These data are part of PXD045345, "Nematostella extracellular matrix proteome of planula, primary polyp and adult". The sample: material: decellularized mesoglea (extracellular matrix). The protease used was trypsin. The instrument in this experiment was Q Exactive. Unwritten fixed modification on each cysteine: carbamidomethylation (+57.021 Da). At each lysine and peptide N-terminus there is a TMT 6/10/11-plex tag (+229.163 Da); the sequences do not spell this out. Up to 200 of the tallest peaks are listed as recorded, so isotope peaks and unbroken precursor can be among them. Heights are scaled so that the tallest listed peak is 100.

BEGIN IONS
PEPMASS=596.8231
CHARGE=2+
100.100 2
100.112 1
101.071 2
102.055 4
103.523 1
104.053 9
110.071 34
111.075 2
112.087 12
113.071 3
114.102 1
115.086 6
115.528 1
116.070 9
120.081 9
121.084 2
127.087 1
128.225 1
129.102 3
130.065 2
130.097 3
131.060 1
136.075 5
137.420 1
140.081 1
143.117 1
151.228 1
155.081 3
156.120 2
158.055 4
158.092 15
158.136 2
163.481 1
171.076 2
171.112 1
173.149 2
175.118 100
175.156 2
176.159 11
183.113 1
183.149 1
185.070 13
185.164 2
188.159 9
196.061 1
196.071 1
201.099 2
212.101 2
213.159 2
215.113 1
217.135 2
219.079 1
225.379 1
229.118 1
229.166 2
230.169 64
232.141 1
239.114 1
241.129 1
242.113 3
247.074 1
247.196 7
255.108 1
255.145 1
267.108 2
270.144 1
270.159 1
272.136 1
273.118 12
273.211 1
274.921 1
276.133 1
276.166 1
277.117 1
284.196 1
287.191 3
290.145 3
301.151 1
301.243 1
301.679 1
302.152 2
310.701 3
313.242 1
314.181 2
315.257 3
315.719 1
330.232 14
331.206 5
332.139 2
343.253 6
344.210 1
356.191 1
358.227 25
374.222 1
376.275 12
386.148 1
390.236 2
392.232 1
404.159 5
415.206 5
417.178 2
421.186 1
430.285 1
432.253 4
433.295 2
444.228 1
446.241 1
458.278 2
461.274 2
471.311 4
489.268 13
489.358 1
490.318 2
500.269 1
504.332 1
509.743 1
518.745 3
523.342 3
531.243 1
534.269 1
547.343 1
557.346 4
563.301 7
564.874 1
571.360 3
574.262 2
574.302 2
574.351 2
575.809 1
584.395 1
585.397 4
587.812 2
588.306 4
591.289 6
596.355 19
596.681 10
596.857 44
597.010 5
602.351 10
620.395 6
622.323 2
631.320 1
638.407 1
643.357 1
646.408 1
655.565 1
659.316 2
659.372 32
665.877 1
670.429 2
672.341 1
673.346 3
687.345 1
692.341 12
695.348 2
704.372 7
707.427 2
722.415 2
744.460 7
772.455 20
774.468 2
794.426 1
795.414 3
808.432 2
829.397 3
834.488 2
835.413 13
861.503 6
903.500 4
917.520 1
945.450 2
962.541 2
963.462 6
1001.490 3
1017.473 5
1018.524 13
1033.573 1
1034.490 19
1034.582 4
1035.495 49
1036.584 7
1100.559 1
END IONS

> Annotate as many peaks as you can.
y1 at 175.12 | y2 at 290.15 | y3 at 421.19 | y4 at 534.27 | y5 at 591.29 | y6 at 704.37 | y7 at 835.41 | b1 at 358.23 | b2 at 489.27 | b3 at 602.35 | b4 at 659.37 | b5 at 772.46 | b6 at 903.50 | b7 at 1018.52 | y1-NH3 at 158.09 | y2-H2O at 272.14 | y2-NH3 at 273.12 | y3-NH3 at 404.16 | y5-NH3 at 574.26 | y6-NH3 at 687.35 | b7-NH3 at 1001.49 | a1 at 330.23 | a2 at 461.27 | a3 at 574.35 | a5 at 744.46 | precursor-H2O++ at 587.81 | precursor-NH3++ at 588.31 | int. LG-CO at 143.12 | int. LG at 171.11 | int. MD-CO at 219.08 | int. MD at 247.07 | int. LGL at 284.20 | int. MLG at 302.15 | int. GLMD at 417.18 | immonium Q at 101.07 | immonium M at 104.05 | immonium R-NH3 at 112.09 | cleaved tag at 230.17

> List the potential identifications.
  QMLGLMDR | 99%